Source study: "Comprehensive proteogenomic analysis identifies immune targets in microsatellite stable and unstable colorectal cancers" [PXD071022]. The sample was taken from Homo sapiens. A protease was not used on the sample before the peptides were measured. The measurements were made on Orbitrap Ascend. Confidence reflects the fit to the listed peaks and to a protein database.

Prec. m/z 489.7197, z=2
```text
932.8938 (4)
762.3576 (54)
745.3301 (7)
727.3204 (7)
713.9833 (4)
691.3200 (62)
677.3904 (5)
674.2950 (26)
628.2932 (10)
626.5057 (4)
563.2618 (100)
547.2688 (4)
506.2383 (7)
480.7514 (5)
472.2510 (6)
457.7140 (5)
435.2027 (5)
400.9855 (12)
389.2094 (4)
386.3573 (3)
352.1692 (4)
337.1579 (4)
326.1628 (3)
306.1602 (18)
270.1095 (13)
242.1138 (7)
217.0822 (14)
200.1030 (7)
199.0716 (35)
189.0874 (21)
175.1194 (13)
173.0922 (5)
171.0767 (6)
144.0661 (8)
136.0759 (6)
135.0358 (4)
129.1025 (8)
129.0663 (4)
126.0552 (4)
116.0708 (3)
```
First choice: DTAQGAEMR
Confidence: near certain, 99%
Modified residues: none
Theoretical neutral mass: 977.4236 Da
Mass error: +1.2 ppm
Share of listed intensity explained: 76%
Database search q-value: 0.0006
Source protein: Bis(monoacylglycero)phosphate synthase CLN5 (CLN5, O75503)
Position in protein: 6-14
Neutral mass: 977.425 Da
Residues whose order the peaks leave open: D1-T2
Peak annotations: y1 (175.1194), y2 (306.1602), y3 (435.2027), y4 (506.2383), y5 (563.2618), y6 (691.3200), y7 (762.3576), b2 (217.0822), y6-NH3 (674.2950), y6-H2O++ (337.1579), y7-NH3 (745.3301), b2-H2O (199.0716), b3-H2O (270.1095), a2 (189.0874), GA internal (129.0663), TA internal (173.0922), AQ internal (200.1030)